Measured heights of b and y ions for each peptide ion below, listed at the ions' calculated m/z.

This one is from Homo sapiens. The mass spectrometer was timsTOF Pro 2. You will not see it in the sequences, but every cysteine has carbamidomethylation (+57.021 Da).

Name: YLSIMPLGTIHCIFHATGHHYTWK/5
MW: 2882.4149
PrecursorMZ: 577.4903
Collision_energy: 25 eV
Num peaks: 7
597.303 999 y(4)
734.362 955 y(5)
749.373 824 y(12)^2
875.470 620 b(8)
928.442 554 y(7)
1090.036 809 y(18)^2
1138.563 299 y(19)^2

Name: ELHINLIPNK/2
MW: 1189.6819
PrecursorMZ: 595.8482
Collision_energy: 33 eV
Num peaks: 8
358.208 999 y(3)
380.193 875 b(3)
607.320 533 b(5)
698.420 894 y(6)
720.404 428 b(6)
811.504 457 y(7)
833.488 733 b(7)
1044.584 619 b(9)

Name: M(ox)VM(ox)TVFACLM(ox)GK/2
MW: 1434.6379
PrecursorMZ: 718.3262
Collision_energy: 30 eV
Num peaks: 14
394.146 647 b(3)
464.254 704 y(4)
495.194 710 b(4)
594.263 999 b(5)
624.284 659 y(5)
695.321 779 y(6)
741.331 416 b(6)
812.368 762 b(7)
842.390 612 y(7)
941.458 421 y(8)
1042.506 514 y(9)
1085.483 589 b(9)
1189.541 341 y(10)
1288.610 329 y(11)

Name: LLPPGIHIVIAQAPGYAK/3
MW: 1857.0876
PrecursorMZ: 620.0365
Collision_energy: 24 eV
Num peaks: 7
227.175 541 b(2)
535.287 338 y(5)
734.383 475 y(7)
767.941 327 y(15)^2
805.420 372 y(8)
816.467 999 y(16)^2
1130.657 400 y(11)

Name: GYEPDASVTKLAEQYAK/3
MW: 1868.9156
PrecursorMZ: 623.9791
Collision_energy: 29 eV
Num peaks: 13
350.135 105 b(3)
526.293 427 y(9)^2
575.827 300 y(10)^2
619.343 310 y(11)^2
654.862 255 y(12)^2
709.352 519 y(6)
712.375 465 y(13)^2
760.901 999 y(14)^2
822.436 310 y(7)
825.423 657 y(15)^2
950.531 170 y(8)
1051.578 295 y(9)
1423.743 100 y(13)

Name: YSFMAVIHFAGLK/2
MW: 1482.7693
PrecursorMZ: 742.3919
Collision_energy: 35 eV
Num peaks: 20
251.103 507 b(2)
317.218 363 y(3)
388.255 460 y(4)
398.171 691 b(3)
529.212 601 b(4)
535.324 371 y(5)
600.249 195 b(5)
672.383 968 y(6)
699.317 332 b(6)
785.467 999 y(7)
812.401 347 b(7)
884.535 558 y(8)
949.460 589 b(8)
955.572 952 y(9)
1086.613 574 y(10)
1096.528 476 b(9)
1224.587 297 b(11)
1233.681 222 y(11)
1320.713 500 y(12)
1337.671 195 b(12)

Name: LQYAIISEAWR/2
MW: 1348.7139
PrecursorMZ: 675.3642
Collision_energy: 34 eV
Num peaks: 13
242.150 973 b(2)
405.213 597 b(3)
476.250 357 b(4)
561.278 707 y(4)
589.334 305 b(5)
648.310 999 y(5)
702.419 551 b(6)
761.394 915 y(6)
789.451 266 b(7)
874.478 688 y(7)
945.515 467 y(8)
1108.579 578 y(9)
1236.637 513 y(10)

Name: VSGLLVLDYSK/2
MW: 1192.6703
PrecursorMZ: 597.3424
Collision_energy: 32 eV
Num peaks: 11
244.129 907 b(3)
357.213 108 b(4)
397.208 205 y(3)
512.235 415 y(4)
569.366 169 b(6)
625.319 999 y(5)
724.388 359 y(6)
837.472 410 y(7)
950.556 405 y(8)
1007.577 261 y(9)
1094.609 625 y(10)

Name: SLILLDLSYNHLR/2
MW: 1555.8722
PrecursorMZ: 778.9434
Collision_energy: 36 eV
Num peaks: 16
201.123 487 b(2)
314.207 877 b(3)
427.292 999 b(4)
539.305 348 y(4)
540.376 908 b(5)
655.403 251 b(6)
702.368 989 y(5)
768.487 275 b(7)
789.400 661 y(6)
855.519 383 b(8)
902.484 971 y(7)
1017.511 839 y(8)
1130.595 679 y(9)
1132.625 351 b(10)
1243.679 707 y(10)
1382.768 97 b(12)

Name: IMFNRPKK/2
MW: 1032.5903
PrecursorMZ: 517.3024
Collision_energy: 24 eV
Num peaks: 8
372.261 661 y(3)
392.200 504 b(3)
528.362 595 y(4)
642.405 757 y(5)
662.344 628 b(5)
789.473 999 y(6)
887.492 476 b(7)
920.513 804 y(7)

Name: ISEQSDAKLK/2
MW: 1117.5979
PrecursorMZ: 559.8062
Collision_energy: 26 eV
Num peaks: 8
459.329 390 y(4)
574.356 593 y(5)
661.388 759 y(6)
789.446 417 y(7)
859.416 748 b(8)
918.489 999 y(8)
972.500 203 b(9)
1005.521 849 y(9)

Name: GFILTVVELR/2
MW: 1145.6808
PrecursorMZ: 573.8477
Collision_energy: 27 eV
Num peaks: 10
318.181 693 b(3)
417.246 349 y(3)
431.265 472 b(4)
516.314 455 y(4)
532.313 349 b(5)
615.382 561 y(5)
631.381 561 b(6)
716.430 999 y(6)
829.514 731 y(7)
942.598 408 y(8)

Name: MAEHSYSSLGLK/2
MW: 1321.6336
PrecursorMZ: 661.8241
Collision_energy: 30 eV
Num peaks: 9
469.186 999 b(4)
517.334 668 y(5)
556.218 606 b(5)
604.366 494 y(6)
767.430 352 y(7)
854.462 729 y(8)
991.521 418 y(9)
1063.451 336 b(10)
1120.563 46 y(10)

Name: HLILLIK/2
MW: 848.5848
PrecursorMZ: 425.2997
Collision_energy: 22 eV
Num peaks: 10
251.150 291 b(2)
260.197 60 y(2)
364.234 404 b(3)
373.281 399 y(3)
477.318 740 b(4)
486.365 299 y(4)
590.402 999 b(5)
599.449 758 y(5)
703.487 683 b(6)
712.533 771 y(6)